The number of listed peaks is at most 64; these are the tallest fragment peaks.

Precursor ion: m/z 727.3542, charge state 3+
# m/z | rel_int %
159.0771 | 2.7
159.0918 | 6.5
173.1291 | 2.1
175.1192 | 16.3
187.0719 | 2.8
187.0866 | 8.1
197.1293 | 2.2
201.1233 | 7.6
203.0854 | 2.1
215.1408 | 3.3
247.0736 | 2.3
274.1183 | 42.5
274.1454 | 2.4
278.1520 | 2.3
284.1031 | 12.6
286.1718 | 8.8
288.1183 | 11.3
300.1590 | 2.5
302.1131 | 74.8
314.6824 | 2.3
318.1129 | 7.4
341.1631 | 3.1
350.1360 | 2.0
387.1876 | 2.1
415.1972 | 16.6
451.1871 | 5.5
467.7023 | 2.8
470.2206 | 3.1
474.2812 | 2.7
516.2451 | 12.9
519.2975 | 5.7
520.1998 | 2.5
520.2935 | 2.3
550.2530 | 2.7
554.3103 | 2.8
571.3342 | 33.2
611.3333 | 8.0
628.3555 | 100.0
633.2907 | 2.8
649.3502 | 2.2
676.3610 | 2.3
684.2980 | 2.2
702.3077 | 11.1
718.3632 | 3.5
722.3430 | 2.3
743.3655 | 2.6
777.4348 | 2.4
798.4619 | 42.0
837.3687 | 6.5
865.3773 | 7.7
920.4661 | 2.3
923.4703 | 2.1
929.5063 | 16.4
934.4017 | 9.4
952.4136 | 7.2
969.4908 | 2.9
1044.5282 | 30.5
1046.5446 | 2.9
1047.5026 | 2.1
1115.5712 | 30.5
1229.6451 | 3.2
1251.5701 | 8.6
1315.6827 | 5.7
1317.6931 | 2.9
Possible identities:
1. DWITGEYSIADMAVGPWLR, 99%
Elemental formula: C100H146N24O29S
Calculated mass: 2179.0408 Da
Cleavages seen: 14 of 18
Protein match: Glutathione S-transferase, N-terminal domain (Pden_2264, A1B4B2)
Position in protein: 178-196
Species: Paracoccus denitrificans
Fragment assignments: y1 175.1192, y3 474.2812, y4 571.3342, y4^2 286.1718, y5 628.3555, y5^2 314.6824, y7 798.4619, y8 929.5063, y9 1044.5282, y10 1115.5712, y12 1315.6827, b2 302.1131, b3 415.1972, b4 516.2451, b6 702.3077, b7 865.3773, b8 952.4136, y4-NH3 554.3103, y5-NH3 611.3333, b2-H2O 284.1031, b6-H2O 684.2980, b8-H2O 934.4017, a2 274.1183, internal TG 159.0771, internal SI-CO 173.1291, internal GE 187.0719, internal IT-H2O 197.1293, internal SI 201.1233, internal MA 203.0854, internal IT 215.1408, internal DM 247.0736, internal TGE 288.1183, internal ADM 318.1129, internal GPW 341.1631, internal GEY 350.1360, internal SIAD 387.1876, immonium W 159.0918

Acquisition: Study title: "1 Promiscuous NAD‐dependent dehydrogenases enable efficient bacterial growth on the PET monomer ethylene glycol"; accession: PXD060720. Species sampled: Paracoccus denitrificans SD1. Recorded for this sample: material: cells. Proteolytic enzyme: trypsin. Measured on Orbitrap Exploris 480 (HCD).